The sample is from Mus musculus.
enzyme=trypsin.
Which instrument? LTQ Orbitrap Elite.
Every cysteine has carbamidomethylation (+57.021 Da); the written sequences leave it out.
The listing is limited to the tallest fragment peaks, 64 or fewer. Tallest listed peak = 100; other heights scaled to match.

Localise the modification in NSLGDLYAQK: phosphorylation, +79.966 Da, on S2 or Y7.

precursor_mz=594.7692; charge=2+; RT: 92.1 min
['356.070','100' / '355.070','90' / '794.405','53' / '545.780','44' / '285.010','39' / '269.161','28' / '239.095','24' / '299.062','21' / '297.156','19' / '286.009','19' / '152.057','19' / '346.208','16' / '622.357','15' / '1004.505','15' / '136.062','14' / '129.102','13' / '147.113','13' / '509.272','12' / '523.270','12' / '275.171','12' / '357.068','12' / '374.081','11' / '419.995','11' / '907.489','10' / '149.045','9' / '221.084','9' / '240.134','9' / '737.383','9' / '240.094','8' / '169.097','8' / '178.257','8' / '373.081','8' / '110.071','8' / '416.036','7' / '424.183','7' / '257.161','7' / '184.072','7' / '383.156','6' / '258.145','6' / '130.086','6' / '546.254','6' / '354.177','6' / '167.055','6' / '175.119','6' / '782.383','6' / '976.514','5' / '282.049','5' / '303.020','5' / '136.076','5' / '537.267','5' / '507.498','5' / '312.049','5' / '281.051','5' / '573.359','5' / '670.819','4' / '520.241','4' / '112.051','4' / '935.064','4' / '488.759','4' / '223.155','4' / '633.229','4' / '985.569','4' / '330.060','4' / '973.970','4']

S2 bears the modification, and the peptide is NS[+79.9663]LGDLYAQK. The fragment evidence, y4 at 509.272, y5 at 622.357 and y7 at 794.405, agrees with S2 but not with Y7.

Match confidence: very strong, 99%
Matched peaks:
- 129.10: y1-H2O
- 130.09: y1-NH3
- 136.08: immonium Y
- 147.11: y1
- 184.07: b2-H3PO4
- 257.16: y2-H2O
- 258.15: y2-NH3
- 275.17: y2
- 282.05: b2
- 297.16: b3-H3PO4
- 346.21: y3
- 354.18: b4-H3PO4
- 488.76: y9-H3PO4 2+
- 509.27: y4
- 545.78: precursor-H3PO4 2+
- 622.36: y5
- 737.38: y6
- 794.41: y7
- 907.49: y8
- 976.51: y9-H3PO4